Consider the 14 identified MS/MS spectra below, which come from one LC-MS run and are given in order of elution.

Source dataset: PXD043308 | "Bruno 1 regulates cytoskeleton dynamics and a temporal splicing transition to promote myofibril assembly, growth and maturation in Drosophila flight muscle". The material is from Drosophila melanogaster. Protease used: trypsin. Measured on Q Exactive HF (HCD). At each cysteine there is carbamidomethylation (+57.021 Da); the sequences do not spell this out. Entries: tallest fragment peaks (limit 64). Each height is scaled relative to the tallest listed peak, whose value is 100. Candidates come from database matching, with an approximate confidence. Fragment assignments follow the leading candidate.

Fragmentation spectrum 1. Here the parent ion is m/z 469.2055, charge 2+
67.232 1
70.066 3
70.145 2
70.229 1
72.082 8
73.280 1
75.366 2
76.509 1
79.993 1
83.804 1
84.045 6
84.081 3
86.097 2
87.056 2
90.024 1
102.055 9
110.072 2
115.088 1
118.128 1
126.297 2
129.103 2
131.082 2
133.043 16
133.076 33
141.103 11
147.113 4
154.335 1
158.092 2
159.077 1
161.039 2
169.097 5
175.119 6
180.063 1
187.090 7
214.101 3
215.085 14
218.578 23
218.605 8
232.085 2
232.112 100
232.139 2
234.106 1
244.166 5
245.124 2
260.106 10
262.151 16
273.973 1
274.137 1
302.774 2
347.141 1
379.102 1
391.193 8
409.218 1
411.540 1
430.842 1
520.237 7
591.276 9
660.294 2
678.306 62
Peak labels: 72.082 -> imm V, 84.045 -> imm E-H2O, 102.055 -> imm E, 131.082 -> int(SA-CO), 133.043 -> a1, 158.092 -> y1-NH3, 159.077 -> int(SA), 175.119 -> y1, 232.112 -> a2, 245.124 -> y2-NH3, 260.106 -> b2, 262.151 -> y2, 347.141 -> b3, 391.193 -> y3, 520.237 -> y4, 591.276 -> y5, 660.294 -> y6-H2O, 678.306 -> y6
Putative peptide: CVSAEESR, firm, 99%
Modifications: only the fixed ones
Monoisotopic mass: 936.3971 Da
Mass error: -0.7 ppm
Bond coverage: 6 of 7
From protein: LD08826p (Dmel\CG12935, Q7JW07)
Neutral mass: 936.396 Da

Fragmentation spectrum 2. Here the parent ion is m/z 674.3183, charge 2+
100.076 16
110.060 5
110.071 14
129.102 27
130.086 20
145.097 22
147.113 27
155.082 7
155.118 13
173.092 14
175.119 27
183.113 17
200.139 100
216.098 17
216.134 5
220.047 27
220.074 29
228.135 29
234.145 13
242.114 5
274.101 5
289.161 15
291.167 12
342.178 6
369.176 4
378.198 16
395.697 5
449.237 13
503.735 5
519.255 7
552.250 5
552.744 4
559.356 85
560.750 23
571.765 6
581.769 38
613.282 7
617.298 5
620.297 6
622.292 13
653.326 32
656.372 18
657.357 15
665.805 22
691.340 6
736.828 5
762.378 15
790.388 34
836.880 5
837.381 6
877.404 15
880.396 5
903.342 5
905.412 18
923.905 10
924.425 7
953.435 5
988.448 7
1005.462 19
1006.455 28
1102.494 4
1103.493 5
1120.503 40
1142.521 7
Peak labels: 110.071 -> imm H, 129.102 -> y1-H2O, 130.086 -> y1-NH3, 147.113 -> y1, 200.139 -> a2, 216.098 -> int(NT), 216.134 -> y2-H2O, 228.135 -> b2, 234.145 -> y2, 291.167 -> y3, 342.178 -> b3, 378.198 -> y4, 395.697 -> y8++, 449.237 -> y5, 503.735 -> y10++, 560.750 -> y11++, 617.298 -> y12++, 653.326 -> y7, 665.805 -> precursor-NH3++, 790.388 -> y8, 905.412 -> y9, 988.448 -> y10-H2O, 1006.455 -> y10, 1102.494 -> y11-H2O, 1103.493 -> y11-H2O iso1, 1120.503 -> y11
Putative peptide: NLNTDHGFASGSK, firm, 99%
Modifications: none
Monoisotopic mass: 1346.6215 Da
Mass error: +0.4 ppm
Bond coverage: 11 of 12
Neutral mass: 1346.622 Da
Another precursor seems to contribute: ATSSSLDSQHQDAATTEGGR (3+), giving 173.092 -> b2, 175.119 -> y1, 289.161 -> y3, 519.255 -> y5, 620.297 -> y6, 691.340 -> y7, 762.378 -> y8, 877.404 -> y9, 1005.462 -> y10, 1142.521 -> y11

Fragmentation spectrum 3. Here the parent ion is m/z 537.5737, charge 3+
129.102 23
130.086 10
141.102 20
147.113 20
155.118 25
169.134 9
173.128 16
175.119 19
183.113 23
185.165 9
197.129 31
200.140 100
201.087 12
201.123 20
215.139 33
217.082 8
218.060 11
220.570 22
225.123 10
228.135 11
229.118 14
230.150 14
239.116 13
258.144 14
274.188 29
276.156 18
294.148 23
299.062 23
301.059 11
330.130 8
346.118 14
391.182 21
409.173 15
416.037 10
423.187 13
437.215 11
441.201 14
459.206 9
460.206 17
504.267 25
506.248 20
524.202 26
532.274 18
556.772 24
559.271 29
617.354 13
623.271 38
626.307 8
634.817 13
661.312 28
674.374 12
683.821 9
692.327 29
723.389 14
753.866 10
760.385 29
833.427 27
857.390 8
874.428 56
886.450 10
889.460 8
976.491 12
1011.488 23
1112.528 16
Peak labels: 129.102 -> y1-H2O, 130.086 -> y1-NH3, 147.113 -> y1, 218.060 -> b2, 230.150 -> y2-CH4SO, 294.148 -> y2, 346.118 -> b3, 409.173 -> y3, 459.206 -> b4, 460.206 -> y4-CH4SO, 524.202 -> y4, 559.271 -> y5-CH4SO, 623.271 -> y5
Putative peptide: GCQIAEESLVDDM[Oxidation]K, good, 90%
Modifications: oxidation on M13
Monoisotopic mass: 1609.6964 Da
Mass error: +1.8 ppm
Bond coverage: 8 of 13
From protein: Glutamate dehydrogenase, mitochondrial (Gdh, P54385)
Neutral mass: 1609.699 Da
Another precursor seems to contribute: NIDGVTHNVEEEVR (3+), giving 175.119 -> y1, 228.135 -> b2, 274.188 -> y2, 532.274 -> y4, 661.312 -> y5, 760.385 -> y6, 874.428 -> y7, 1011.488 -> y8, 1112.528 -> y9

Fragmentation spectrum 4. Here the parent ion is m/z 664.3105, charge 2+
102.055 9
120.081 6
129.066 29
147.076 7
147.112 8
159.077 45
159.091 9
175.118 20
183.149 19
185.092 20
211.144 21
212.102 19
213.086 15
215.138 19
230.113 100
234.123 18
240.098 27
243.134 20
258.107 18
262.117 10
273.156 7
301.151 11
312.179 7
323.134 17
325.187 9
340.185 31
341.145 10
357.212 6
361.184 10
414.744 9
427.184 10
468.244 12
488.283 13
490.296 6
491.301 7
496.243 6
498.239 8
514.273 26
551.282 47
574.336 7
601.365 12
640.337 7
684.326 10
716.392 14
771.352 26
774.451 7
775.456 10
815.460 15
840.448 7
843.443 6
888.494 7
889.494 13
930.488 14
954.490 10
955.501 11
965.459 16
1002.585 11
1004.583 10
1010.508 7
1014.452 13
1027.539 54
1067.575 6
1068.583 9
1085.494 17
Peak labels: 102.055 -> imm E, 159.091 -> imm W, 175.118 -> y1, 215.138 -> a2, 243.134 -> b2, 312.179 -> y2, 498.239 -> y4, 684.326 -> y5, 771.352 -> y6, 1014.452 -> y8, 1085.494 -> y9
Putative peptide: IEAGWSWGEHR, good, 90%
Modifications: none
Monoisotopic mass: 1326.6105 Da
Mass error: -3.1 ppm
Bond coverage: 7 of 10
From protein: Ryanodine receptor (RyR, Q24498)
Neutral mass: 1326.606 Da
Another precursor seems to contribute: TGAAPDVDINNIK (2+), giving 147.112 -> y1, 159.077 -> b2, 230.113 -> b3, 301.151 -> b4, 488.283 -> y4, 601.365 -> y5, 716.392 -> y6, 815.460 -> y7, 930.488 -> y8, 1027.539 -> y9

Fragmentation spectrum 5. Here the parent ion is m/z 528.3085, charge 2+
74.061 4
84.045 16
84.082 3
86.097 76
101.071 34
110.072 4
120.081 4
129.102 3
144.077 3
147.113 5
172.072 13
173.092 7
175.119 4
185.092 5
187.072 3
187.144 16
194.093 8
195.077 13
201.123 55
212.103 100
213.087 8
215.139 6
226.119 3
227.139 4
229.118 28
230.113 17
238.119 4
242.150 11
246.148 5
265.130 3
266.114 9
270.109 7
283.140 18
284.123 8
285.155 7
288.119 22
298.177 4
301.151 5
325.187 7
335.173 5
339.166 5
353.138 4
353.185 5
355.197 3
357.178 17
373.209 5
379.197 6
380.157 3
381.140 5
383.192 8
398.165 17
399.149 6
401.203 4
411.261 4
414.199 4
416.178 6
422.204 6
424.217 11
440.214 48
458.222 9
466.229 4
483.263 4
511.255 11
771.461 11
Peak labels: 74.061 -> imm T, 84.082 -> imm K-NH3, 86.097 -> imm L/I, 129.102 -> y1-H2O, 144.077 -> a2, 147.113 -> y1, 172.072 -> b2, 285.155 -> b3, 466.229 -> b5-NH3, 771.461 -> y7
Putative peptide: NGIPTVLVDK, good, 90%
Modifications: none
Monoisotopic mass: 1054.6023 Da
Mass error: +0.2 ppm
Bond coverage: 3 of 9
Neutral mass: 1054.602 Da

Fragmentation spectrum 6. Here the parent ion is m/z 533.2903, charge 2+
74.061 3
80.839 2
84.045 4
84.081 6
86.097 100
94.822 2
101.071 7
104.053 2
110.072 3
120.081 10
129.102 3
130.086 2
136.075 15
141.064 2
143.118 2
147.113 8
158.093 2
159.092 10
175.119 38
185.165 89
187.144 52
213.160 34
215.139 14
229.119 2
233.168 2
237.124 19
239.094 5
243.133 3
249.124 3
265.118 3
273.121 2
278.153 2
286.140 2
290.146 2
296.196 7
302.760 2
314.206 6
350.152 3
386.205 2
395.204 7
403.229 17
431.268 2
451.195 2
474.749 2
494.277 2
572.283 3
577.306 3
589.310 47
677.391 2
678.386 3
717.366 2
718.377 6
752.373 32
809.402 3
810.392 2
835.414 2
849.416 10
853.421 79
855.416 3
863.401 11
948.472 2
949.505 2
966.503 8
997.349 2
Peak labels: 74.061 -> imm T, 86.097 -> imm L/I, 136.075 -> imm Y, 158.093 -> y1-NH3, 159.092 -> imm W, 175.119 -> y1, 185.165 -> a2, 187.144 -> int(LT-CO), 213.160 -> b2, 215.139 -> int(LT), 229.119 -> int(LD), 237.124 -> int(TY-CO), 265.118 -> int(TY), 273.121 -> y2-NH3, 290.146 -> y2, 296.196 -> b3-H2O, 314.206 -> b3, 350.152 -> int(YW), 386.205 -> y3-NH3, 403.229 -> y3, 451.195 -> int(TYW), 474.749 -> y7-H2O++, 572.283 -> y4-NH3, 589.310 -> y4, 752.373 -> y5, 835.414 -> y6-H2O, 853.421 -> y6, 966.503 -> y7
Putative peptide: VLTYWLDR, firm, 99%
Modifications: none
Monoisotopic mass: 1064.5655 Da
Mass error: +0.5 ppm
Bond coverage: 7 of 7
Neutral mass: 1064.566 Da

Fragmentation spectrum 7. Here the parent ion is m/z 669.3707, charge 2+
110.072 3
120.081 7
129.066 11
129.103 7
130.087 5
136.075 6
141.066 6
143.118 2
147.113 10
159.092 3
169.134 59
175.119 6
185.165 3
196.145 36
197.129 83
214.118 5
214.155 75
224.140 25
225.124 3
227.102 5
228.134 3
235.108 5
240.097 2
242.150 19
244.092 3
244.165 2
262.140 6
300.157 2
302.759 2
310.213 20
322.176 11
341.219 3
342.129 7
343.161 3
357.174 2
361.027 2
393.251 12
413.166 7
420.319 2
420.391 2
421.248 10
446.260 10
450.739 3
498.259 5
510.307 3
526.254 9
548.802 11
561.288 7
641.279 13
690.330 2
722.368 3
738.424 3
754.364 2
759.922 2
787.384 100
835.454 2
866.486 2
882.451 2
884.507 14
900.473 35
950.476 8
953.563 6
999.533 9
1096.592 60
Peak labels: 129.103 -> y1-H2O, 130.087 -> y1-NH3, 147.113 -> y1, 169.134 -> int(PV-CO), 197.129 -> int(PV), 214.155 -> a2, 224.140 -> b2-H2O, 225.124 -> b2-NH3, 227.102 -> int(PE), 242.150 -> b2, 262.140 -> y2, 300.157 -> int(DAL), 310.213 -> int(LPV), 322.176 -> b3-NH3, 342.129 -> int(PED), 413.166 -> int(PEDA), 421.248 -> b4-NH3, 446.260 -> y4, 450.739 -> y8++, 526.254 -> int(PEDAL), 548.802 -> y10++, 561.288 -> y5, 641.279 -> int(PEDALD), 690.330 -> y6, 787.384 -> y7, 882.451 -> y8-H2O, 900.473 -> y8, 999.533 -> y9, 1096.592 -> y10
Putative peptide: QLPVLPEDALDK, firm, 99%
Modifications: none
Monoisotopic mass: 1336.7238 Da
Mass error: +2.3 ppm
Bond coverage: 9 of 11
Neutral mass: 1336.727 Da

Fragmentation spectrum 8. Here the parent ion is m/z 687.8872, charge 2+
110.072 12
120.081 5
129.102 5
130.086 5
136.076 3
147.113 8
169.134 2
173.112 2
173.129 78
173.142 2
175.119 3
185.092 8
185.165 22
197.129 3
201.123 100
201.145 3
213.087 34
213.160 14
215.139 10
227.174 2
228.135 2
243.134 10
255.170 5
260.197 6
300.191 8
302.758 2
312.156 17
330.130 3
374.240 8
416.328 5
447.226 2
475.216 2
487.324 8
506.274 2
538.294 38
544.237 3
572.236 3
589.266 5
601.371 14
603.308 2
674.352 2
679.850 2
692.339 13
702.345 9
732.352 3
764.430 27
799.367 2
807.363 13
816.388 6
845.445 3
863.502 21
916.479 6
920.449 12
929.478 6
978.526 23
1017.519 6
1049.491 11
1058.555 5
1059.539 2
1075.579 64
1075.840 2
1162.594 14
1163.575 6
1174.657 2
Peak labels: 129.102 -> y1-H2O, 130.086 -> y1-NH3, 136.076 -> imm Y, 147.113 -> y1, 169.134 -> int(VP-CO), 173.129 -> a2, 185.092 -> int(PD-CO), 197.129 -> int(VP), 201.123 -> b2, 213.087 -> int(PD), 228.135 -> int(NL), 260.197 -> y2, 300.191 -> b3, 312.156 -> int(VPD), 374.240 -> y3, 475.216 -> int(PDVY), 487.324 -> y4, 538.294 -> y9++, 589.266 -> int(PDVYN), 601.371 -> y5, 702.345 -> int(PDVYNL), 764.430 -> y6, 863.502 -> y7, 978.526 -> y8, 1058.555 -> y9-NH3, 1075.579 -> y9, 1174.657 -> y10
Putative peptide: SLVPDVYNLNLK, firm, 99%
Modifications: none
Monoisotopic mass: 1373.7555 Da
Mass error: +3.2 ppm
Bond coverage: 10 of 11
From protein: GH23390p (Dmel\CG6028, Q95SI7)
Neutral mass: 1373.760 Da
Another precursor seems to contribute: LVLELDGETVMR (2+), giving 175.119 -> y1, 213.160 -> b2, 506.274 -> y4, 692.339 -> y6, 807.363 -> y7, 920.449 -> y8, 1049.491 -> y9

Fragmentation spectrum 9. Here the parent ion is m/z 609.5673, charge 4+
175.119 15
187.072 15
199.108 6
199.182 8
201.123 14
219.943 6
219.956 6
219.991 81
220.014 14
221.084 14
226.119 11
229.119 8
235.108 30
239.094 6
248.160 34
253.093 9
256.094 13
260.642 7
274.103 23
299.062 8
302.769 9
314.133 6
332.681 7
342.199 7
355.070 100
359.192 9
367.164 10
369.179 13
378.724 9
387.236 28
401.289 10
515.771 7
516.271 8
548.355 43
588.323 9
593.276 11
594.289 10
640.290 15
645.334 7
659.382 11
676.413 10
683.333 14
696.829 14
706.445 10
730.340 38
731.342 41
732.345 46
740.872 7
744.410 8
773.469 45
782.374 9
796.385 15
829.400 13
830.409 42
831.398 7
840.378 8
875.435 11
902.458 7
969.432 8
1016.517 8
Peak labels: 175.119 -> y1, 235.108 -> a2, 378.724 -> y6-NH3++, 387.236 -> y6++, 401.289 -> y3, 548.355 -> y4, 640.290 -> b11++, 659.382 -> y5-NH3, 676.413 -> y5, 696.829 -> b12++, 732.345 -> b13++, 773.469 -> y6, 796.385 -> b14++
Putative peptide: DFDIERPPHDGLAQAPQFLLR, good, 90%
Modifications: none
Monoisotopic mass: 2434.2393 Da
Mass error: +0.3 ppm
Bond coverage: 9 of 20
From protein: Protein Obscurin (Obsc, A8DYP0)
Neutral mass: 2434.240 Da

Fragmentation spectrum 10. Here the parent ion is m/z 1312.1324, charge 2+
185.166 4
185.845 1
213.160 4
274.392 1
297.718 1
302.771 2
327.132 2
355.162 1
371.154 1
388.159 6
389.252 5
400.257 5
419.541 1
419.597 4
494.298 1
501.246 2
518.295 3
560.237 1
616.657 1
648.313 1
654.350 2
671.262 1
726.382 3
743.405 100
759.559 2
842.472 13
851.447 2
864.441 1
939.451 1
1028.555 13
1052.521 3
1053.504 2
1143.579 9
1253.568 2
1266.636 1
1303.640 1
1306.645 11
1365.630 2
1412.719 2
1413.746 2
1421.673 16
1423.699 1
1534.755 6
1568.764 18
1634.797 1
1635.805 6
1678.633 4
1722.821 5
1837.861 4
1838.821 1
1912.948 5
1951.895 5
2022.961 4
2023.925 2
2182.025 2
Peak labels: 185.166 -> a2, 213.160 -> b2, 355.162 -> int(PQE), 389.252 -> y3, 518.295 -> y4, 654.350 -> b7-H2O, 726.382 -> y6-NH3, 743.405 -> y6, 842.472 -> y7, 1028.555 -> y8, 1143.579 -> y9, 1306.645 -> y10, 1421.673 -> y11, 1534.755 -> y12, 1635.805 -> y13, 1722.821 -> y14, 1837.861 -> y15, 1951.895 -> y16
Putative peptide: VIETGTANDSTIDYDWVPQETLR, firm, 99%
Modifications: none
Monoisotopic mass: 2622.2449 Da
Mass error: +2.0 ppm
Bond coverage: 14 of 22
From protein: Translocon-associated protein subunit alpha (l(1)G0320, Q9W335)
Neutral mass: 2622.250 Da

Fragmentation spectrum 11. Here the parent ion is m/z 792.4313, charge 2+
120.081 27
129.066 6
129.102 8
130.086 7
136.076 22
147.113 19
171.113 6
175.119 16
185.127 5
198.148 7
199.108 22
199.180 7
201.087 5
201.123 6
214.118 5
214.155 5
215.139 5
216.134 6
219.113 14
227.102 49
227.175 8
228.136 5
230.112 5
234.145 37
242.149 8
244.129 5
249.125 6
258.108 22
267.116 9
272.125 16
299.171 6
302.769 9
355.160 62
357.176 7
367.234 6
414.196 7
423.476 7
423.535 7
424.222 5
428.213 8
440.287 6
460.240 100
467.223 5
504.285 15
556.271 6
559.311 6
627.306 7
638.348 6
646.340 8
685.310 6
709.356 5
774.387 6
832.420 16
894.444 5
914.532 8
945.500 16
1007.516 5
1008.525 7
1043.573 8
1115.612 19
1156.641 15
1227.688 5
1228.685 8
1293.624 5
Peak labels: 129.066 -> b2, 129.102 -> y1-H2O, 130.086 -> y1-NH3, 147.113 -> y1, 230.112 -> a3, 258.108 -> b3, 357.176 -> b4, 428.213 -> b5, 914.532 -> y8, 1043.573 -> y9, 1227.688 -> y11
Putative peptide: AGEVAIEAQLNVLEK, good, 90%
Modifications: none
Monoisotopic mass: 1582.8566 Da
Mass error: -5.4 ppm
Bond coverage: 7 of 14
From protein: Titin (sls, Q9I7U4)
Neutral mass: 1582.848 Da
Another precursor seems to contribute: PEQLGLLWSVPESK (2+), giving 227.102 -> b2, 234.145 -> y2, 355.160 -> b3, 460.240 -> y4, 559.311 -> y5, 638.348 -> b6, 646.340 -> y6, 832.420 -> y7, 945.500 -> y8, 1115.612 -> y10, 1228.685 -> y11

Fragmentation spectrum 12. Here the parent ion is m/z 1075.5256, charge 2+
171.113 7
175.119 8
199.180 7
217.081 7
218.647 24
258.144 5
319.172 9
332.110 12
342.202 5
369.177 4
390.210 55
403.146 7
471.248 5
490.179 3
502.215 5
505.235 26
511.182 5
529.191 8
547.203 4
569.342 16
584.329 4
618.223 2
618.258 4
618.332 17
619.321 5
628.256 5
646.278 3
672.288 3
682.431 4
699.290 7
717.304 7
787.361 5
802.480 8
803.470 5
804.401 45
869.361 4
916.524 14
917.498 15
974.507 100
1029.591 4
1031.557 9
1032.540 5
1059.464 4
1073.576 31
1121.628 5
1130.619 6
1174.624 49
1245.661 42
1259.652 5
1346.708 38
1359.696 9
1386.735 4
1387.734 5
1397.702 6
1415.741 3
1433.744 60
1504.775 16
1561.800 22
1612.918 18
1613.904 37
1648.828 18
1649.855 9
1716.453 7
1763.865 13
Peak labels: 171.113 -> b2, 175.119 -> y1, 217.081 -> int(SE), 258.144 -> b3, 319.172 -> y3, 332.110 -> int(SED), 369.177 -> b4-H2O, 390.210 -> y4, 403.146 -> int(ASED), 502.215 -> b5, 505.235 -> y5, 628.256 -> b7-H2O, 699.290 -> b8-H2O, 717.304 -> b8, 804.401 -> y7, 974.507 -> y9, 1059.464 -> b12-H2O, 1073.576 -> y10, 1174.624 -> y11, 1245.661 -> y12, 1346.708 -> y13, 1415.741 -> y14-H2O, 1433.744 -> y14, 1504.775 -> y15, 1561.800 -> y16, 1648.828 -> y17, 1763.865 -> y18
Putative peptide: VASEDSGASTATVGLWIDAGSR, firm, 99%
Modifications: none
Monoisotopic mass: 2149.0287 Da
Mass error: +3.7 ppm
Bond coverage: 17 of 21
From protein: Mitochondrial-processing peptidase subunit beta (UQCR-C1, Q9VFF0)
Neutral mass: 2149.037 Da

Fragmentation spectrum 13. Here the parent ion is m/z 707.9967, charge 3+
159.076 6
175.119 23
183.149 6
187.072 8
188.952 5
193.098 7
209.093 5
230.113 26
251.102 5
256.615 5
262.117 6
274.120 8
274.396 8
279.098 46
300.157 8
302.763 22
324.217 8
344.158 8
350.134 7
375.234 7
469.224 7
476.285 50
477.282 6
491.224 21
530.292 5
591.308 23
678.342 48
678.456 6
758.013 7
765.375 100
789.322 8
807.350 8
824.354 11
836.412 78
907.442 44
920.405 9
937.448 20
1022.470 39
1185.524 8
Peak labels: 159.076 -> int(AS), 175.119 -> y1, 187.072 -> int(EG), 230.113 -> b2, 251.102 -> int(YD-CO), 262.117 -> int(NF), 279.098 -> int(YD), 300.157 -> int(EGI), 344.158 -> b3, 350.134 -> int(YDA), 375.234 -> y3, 476.285 -> y4, 491.224 -> b4, 591.308 -> y5, 678.342 -> y6, 765.375 -> y7, 824.354 -> b7, 836.412 -> y8, 907.442 -> y9, 920.405 -> b8-NH3, 937.448 -> b8, 1022.470 -> y10, 1185.524 -> y11
Putative peptide: TQNFFEGIYDAASSDTSLR, firm, 99%
Modifications: none
Monoisotopic mass: 2120.9651 Da
Mass error: +1.5 ppm
Bond coverage: 14 of 18
From protein: Protein Obscurin (Obsc, A8DYP0)
Neutral mass: 2120.968 Da

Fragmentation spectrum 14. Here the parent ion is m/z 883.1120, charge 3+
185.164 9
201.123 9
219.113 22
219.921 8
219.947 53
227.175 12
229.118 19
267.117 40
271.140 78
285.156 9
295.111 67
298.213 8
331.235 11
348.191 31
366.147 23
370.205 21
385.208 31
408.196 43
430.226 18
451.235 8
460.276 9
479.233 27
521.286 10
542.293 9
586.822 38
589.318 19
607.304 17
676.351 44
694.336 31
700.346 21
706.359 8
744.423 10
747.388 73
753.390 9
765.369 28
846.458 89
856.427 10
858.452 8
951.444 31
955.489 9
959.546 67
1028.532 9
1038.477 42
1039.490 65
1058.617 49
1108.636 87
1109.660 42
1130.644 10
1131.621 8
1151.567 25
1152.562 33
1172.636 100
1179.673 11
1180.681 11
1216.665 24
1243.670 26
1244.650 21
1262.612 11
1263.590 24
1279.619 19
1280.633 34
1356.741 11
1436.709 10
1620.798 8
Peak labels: 271.140 -> b3, 331.235 -> y3, 370.205 -> b4, 460.276 -> y4, 521.286 -> y10-NH3++, 542.293 -> b6, 589.318 -> y5, 676.351 -> y6, 747.388 -> y7, 753.390 -> b9-H2O, 846.458 -> y8, 959.546 -> y9, 1028.532 -> b12, 1058.617 -> y10, 1216.665 -> y12
Putative peptide: NGVVTAGTASGICDGASAVIVASEEALK, good, 90%
Modifications: only the fixed ones
Monoisotopic mass: 2646.3171 Da
Mass error: -1.1 ppm
Bond coverage: 13 of 27
From protein: HL08109p (Acaa, Q9VL70)
Neutral mass: 2646.314 Da